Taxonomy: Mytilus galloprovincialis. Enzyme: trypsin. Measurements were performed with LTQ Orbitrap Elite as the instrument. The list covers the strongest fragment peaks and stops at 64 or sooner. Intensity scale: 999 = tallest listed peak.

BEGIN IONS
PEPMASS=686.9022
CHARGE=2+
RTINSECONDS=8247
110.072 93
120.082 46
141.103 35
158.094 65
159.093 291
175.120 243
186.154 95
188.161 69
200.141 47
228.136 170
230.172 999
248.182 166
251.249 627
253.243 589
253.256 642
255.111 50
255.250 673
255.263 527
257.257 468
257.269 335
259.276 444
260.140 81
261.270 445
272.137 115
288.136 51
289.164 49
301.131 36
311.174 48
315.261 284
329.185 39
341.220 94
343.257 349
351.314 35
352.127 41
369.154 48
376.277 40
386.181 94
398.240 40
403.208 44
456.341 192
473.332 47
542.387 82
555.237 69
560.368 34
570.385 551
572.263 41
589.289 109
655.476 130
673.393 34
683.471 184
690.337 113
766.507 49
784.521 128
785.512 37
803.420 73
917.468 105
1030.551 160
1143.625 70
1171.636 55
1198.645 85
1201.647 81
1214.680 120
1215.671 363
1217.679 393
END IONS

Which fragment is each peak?
175.12 y1 +R, 289.16 y2 +N, 403.21 y3 +N, 589.29 y4 +W, 690.34 y5 +T, 803.42 y6 +I, 917.47 y7 +N, 1030.55 y8 +L, 343.26 b1 +[TMT6plex]-L, 456.34 b2 +L, 570.39 b3 +N, 683.47 b4 +I, 784.52 b5 +T, 158.09 y1-NH3, 272.14 y2-NH3, 386.18 y3-NH3, 572.26 y4-NH3, 766.51 b5-H2O, 315.26 a1, 542.39 a3, 655.48 a4, 311.17 int(NIT-H2O), 329.19 int(NIT), 341.22 int(LNI), 159.09 W immonium, 230.17 tag ion

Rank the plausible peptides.
[TMT6plex]-LLNITWNNR
Confidence: almost certain, 99%

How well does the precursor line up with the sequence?
We calculate m/z 686.8986, so the error is +5.3 ppm.